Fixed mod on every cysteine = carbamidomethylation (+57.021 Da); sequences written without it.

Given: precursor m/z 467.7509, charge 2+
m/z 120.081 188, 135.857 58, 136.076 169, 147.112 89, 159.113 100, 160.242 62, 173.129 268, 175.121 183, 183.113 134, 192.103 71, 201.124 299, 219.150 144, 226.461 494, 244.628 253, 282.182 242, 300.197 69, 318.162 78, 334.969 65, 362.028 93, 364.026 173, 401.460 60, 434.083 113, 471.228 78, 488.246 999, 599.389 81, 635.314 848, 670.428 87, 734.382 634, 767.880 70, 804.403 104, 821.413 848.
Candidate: ISVFPSER 99%
Chemical formula: C42H67N11O13; Precursor mass error: -5.1 ppm; Backbone bonds with an ion: 5 of 7; Precursor neutral mass: 933.487 Da
Peak annotations: 120.081 is imm(F), 173.129 is a2, 175.121 is y1, 183.113 is b2-H2O, 201.124 is b2, 244.628 is y4^2, 282.182 is b3-H2O, 300.197 is b3, 318.162 is y5^2, 471.228 is y4-NH3, 488.246 is y4, 635.314 is y5, 734.382 is y6, 804.403 is y7-NH3, 821.413 is y7

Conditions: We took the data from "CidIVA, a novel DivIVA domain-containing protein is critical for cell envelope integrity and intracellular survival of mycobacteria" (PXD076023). Sample conditions: organism: Mycobacterium smegmatis; material: cell lysate immunoprecipitate; treatment: anti-FLAG pull-down; time: 12 h growth. The proteins underwent trypsin digestion. Peptides were fragmented with HCD and the spectra were recorded on orbitrap.